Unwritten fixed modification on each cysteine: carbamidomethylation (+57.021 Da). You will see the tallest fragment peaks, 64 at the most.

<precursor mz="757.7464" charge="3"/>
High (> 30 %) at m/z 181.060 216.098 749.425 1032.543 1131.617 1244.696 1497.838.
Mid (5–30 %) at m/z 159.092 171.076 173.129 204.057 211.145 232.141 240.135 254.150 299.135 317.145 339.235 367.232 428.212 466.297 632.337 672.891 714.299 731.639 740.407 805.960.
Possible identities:
1. SQTSGISLPGVLVGTK(gg)TDLAGR 0.90
Modifications: a diglycine remnant of ubiquitin on K16; Share of listed intensity explained: 80%; Backbone bonds with an ion: 9 of 21; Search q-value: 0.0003; Neutral mass: 2270.217 Da
Peak labels: 211.145 (int. LP); 216.098 (b2); 232.141 (y2); 254.150 (int. PGV); 299.135 (b3-H2O); 317.145 (b3); 367.232 (int. LPGV); 632.337 (y6); 749.425 (y14^2); 805.960 (y15^2); 1032.543 (y9); 1131.617 (y10); 1244.696 (y11); 1497.838 (y14)

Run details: The origin of the sample is Mus musculus. Sample details: material: macrophages; treatment: vehicle (PBS); extract: K-ε-GG ubiquitin remnant peptide enrichment. The proteins were cleaved with trypsin. MS instrument: Q Exactive | fragmentation: HCD.